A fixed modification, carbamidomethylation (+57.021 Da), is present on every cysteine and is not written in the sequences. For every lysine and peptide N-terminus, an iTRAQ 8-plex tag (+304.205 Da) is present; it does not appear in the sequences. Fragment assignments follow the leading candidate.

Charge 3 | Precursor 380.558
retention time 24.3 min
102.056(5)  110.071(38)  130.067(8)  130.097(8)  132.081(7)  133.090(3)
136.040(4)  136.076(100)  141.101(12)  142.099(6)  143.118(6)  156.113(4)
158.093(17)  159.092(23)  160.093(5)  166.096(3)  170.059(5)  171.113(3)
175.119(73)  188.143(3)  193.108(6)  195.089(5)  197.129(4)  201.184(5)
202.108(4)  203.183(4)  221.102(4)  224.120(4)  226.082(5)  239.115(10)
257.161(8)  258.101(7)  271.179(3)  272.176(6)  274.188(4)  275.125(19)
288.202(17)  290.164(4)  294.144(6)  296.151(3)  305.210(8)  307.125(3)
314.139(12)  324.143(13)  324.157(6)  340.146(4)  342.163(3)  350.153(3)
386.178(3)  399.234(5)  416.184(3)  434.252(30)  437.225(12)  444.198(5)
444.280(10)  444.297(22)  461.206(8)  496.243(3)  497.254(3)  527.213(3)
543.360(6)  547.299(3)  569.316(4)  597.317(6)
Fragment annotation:
ion	m/z
y1 +R	175.119
y2 +V	274.188
y4 +GI	444.297
y5 +V	543.360
b1 +E	434.252
b2 +Y	597.317
y1-NH3	158.093
y2-NH3	257.161
a2	569.316
internal GI-CO	143.118
internal GI	171.113
imm(E)	102.056
imm(Y)	136.076
Leading candidate: EYVGIVR
Confidence: strong
Other contenders: none found
Formula: C45[13C]7H86N13[15N]O14
Calculated monoisotopic mass: 1138.6653 Da
Matched intensity: 44%
Protein match: H/ACA ribonucleoprotein complex subunit DKC1 (DKC1, A0ABI7VTA7)
Protein positions: 272-278
Taxon: Felis catus
Neutral mass: 1138.652 Da
Order not shown by the fragments: G4-I5

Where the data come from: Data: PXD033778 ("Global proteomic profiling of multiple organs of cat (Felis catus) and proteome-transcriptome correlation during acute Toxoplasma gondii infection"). Biological source: Felis catus. Experimental condition: time: 7 days post-infection. Proteins were digested with trypsin. The experiment used TripleTOF 5600 as its mass spectrometer.